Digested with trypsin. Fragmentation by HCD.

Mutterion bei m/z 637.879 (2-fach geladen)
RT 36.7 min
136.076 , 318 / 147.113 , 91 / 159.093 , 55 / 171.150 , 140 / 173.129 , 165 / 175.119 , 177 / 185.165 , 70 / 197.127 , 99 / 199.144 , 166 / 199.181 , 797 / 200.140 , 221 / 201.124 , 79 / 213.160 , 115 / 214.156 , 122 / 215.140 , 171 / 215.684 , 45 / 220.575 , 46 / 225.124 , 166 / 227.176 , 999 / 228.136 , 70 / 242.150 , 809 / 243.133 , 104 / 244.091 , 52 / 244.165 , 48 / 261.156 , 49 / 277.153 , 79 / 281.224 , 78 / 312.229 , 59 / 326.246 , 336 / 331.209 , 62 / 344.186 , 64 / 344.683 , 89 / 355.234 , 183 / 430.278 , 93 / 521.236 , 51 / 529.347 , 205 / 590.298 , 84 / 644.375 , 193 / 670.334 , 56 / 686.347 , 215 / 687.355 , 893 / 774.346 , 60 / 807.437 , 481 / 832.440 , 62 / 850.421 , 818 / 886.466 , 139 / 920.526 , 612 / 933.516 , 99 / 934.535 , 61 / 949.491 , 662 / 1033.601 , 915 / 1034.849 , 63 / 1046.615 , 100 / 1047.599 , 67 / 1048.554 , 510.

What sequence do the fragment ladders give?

The 2+ precursor ion, m/z 637.879, has neutral mass 1273.743 Da.

y series, C-terminal residue first, counted from water plus a proton (19.018):
y1 175.119: +156.101 = R
y? 331.209: +156.090 = a gap that could be R, or G + V
y? 430.278: +99.069 = V
y? 529.347: +99.069 = V
y? 644.375: +115.028 = D
y? 807.437: +163.062 = Y
y? 920.526: +113.089 = L/I
y? 1033.601: +113.075 = L/I
Final y -> MH+: 241.15 = a gap that could be L/I + Q

Beginning at a proton (1.007), read the b ions from the N-terminus:
b2 242.150: +241.143 = a gap that could be L/I + Q
b3 355.234: +113.084 = L/I

Partial sequence: <241.143>LLYDVV<156.090>R. Any L could be I.

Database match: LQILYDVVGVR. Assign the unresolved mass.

241.143 Da is LQ, whose residues add up to 241.143.
156.090 Da is GV, whose residues add up to 156.090.
Whole peptide: calculated 1273.739 Da, measured 1273.743.

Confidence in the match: high, 99%
Annotated peaks:
| m/z | ion |
|---|---|
| 1033.601 | y9 |
| 242.150 | b2 |
| 920.526 | y8 |
| 807.437 | y7 |
| 136.076 | immonium Y |
| 529.347 | y5 |
| 644.375 | y6 |
| 355.234 | b3 |
| 175.119 | y1 |
| 225.124 | b2-NH3 |
| 214.156 | a2 |
| 430.278 | y4 |
| 331.209 | y3 |